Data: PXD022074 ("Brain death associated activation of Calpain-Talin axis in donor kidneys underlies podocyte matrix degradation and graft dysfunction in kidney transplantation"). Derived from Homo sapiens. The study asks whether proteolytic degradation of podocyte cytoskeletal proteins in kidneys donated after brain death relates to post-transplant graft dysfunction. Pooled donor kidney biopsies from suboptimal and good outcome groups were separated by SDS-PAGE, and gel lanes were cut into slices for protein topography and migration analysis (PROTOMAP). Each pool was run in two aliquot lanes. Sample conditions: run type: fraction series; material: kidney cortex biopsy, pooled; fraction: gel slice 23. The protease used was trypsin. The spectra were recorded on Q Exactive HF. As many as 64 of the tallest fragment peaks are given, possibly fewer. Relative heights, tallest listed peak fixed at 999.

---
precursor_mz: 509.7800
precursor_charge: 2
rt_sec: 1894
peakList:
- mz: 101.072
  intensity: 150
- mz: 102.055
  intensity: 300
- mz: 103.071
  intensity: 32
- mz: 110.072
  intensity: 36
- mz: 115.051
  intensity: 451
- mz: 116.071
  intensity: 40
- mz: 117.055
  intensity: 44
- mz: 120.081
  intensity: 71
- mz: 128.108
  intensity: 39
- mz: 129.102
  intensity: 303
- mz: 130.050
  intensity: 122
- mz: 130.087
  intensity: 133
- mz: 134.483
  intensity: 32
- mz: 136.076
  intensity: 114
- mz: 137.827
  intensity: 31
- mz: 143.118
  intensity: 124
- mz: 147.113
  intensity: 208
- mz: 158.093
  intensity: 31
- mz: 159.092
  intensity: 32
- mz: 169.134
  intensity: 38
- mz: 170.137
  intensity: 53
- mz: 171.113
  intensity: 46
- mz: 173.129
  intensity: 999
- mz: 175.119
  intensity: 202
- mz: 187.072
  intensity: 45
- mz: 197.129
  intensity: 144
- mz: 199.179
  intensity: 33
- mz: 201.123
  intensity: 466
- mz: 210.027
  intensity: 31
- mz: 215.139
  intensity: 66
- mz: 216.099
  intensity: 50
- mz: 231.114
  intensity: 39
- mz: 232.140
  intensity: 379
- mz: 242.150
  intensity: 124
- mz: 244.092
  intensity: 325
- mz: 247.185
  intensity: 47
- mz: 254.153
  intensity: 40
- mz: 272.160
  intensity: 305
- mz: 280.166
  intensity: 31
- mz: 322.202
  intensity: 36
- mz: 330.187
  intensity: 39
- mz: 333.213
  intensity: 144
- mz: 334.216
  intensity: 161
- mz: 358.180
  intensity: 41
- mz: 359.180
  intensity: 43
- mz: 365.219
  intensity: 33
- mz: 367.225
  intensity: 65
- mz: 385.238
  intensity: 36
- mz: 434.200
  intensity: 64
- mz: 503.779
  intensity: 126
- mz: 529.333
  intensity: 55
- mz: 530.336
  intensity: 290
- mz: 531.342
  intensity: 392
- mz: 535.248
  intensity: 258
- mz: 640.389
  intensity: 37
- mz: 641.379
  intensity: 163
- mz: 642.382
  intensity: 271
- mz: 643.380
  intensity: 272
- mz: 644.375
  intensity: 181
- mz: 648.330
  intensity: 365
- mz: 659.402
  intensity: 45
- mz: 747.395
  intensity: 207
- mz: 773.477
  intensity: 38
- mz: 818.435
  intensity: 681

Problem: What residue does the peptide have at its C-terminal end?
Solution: R, that is, arginine.

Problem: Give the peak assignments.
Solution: y1 +R 175.119, y2 +G 232.140, y4 +SD 434.200, y5 +T 535.248, y6 +I 648.330, y7 +V 747.395, y8 +A 818.435, b2 +TV 201.123, b3 +A 272.160, y1-NH3 158.093, b3-H2O 254.153, a2 173.129, internal VA-CO 143.118, internal VA 171.113, internal IT-H2O 197.129, internal IT 215.139

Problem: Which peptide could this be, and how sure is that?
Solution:
1) TVAVITSDGR: 99%

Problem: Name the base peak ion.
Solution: That's a2 at m/z 173.129, in other words the first 2 residues (TV), charge 1+, minus CO.

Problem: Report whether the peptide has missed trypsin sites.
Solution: Zero missed sites.